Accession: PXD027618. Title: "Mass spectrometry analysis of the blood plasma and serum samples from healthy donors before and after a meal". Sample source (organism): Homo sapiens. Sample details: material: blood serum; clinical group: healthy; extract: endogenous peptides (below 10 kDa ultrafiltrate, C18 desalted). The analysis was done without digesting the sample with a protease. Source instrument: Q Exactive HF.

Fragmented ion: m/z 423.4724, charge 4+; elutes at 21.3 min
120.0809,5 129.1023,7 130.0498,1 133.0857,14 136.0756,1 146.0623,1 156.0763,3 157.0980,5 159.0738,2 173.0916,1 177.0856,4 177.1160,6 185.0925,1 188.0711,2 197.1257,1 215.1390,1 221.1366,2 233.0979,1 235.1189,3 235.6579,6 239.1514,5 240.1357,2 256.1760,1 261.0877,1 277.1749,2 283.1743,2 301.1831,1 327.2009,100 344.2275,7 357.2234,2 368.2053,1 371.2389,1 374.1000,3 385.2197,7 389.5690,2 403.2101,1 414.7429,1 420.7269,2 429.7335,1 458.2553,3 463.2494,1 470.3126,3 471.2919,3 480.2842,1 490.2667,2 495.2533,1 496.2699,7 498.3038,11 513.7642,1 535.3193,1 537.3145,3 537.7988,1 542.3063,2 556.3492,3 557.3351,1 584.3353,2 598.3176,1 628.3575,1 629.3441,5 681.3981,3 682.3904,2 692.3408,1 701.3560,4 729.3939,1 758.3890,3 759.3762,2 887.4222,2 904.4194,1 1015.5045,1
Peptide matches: {"VRELMEEKKEEITG": "99%"}
Modifications: none | Formula: C71H123N19O26S | Intensity explained: 20% | Cleavages seen: 9 of 13 | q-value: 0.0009 | Taxon: Homo sapiens | Residues whose order the peaks leave open: V1-R2, K9-E11, T13-G14
Ion assignments:
120.08,b2-17^2
159.07,y2-18
177.09,y2
239.15,b2-17
256.18,b2
357.22,a3
385.22,b3
470.31,a4
480.28,b4-18
498.30,b4
629.34,b5
692.34,b11-18^2
701.36,b11^2
758.39,b6
887.42,b7
1015.50,b8